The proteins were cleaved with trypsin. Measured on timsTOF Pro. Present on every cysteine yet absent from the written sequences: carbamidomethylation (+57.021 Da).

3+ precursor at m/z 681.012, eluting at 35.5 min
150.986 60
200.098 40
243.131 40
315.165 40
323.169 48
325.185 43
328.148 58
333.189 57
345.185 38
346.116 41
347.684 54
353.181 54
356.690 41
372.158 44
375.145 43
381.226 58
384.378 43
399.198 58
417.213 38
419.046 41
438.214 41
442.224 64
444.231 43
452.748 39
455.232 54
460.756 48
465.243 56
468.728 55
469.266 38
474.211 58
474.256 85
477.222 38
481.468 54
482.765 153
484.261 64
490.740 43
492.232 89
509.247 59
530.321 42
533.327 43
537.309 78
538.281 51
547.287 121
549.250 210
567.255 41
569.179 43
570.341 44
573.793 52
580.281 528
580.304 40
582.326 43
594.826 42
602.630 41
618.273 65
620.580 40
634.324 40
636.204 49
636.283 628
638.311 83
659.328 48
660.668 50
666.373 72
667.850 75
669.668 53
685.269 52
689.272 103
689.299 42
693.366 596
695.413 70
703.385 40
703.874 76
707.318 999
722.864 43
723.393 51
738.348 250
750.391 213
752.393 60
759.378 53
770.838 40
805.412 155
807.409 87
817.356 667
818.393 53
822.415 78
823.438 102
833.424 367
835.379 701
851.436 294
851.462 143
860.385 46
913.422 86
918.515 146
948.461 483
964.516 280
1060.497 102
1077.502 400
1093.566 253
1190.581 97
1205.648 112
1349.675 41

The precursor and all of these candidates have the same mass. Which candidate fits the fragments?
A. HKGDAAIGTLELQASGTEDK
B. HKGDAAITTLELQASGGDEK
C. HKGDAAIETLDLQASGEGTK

Option A: HKGDAAIGTLELQASGTEDK.

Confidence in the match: 99%
Explained peaks:
- b9-H2O++, 417.21
- b4, 438.21
- y4-H2O, 474.21
- b10-NH3++, 474.26
- b10++, 482.77
- y4, 492.23
- b5, 509.25
- b11-H2O++, 538.28
- b11++, 547.29
- y5, 549.25
- b6, 580.28
- b12-H2O++, 594.83
- y6-H2O, 618.27
- y6, 636.28
- b13++, 667.85
- y7-H2O, 689.30
- b7, 693.37
- b14++, 703.39
- y7, 707.32
- y14-NH3++, 722.86
- b8, 750.39
- y8-H2O, 817.36
- a9, 823.44
- b9-H2O, 833.42
- y8, 835.38
- b9, 851.44
- y9, 948.46
- b10, 964.52
- y10-NH3, 1060.50
- y10, 1077.50
- b11, 1093.57
- y11, 1190.58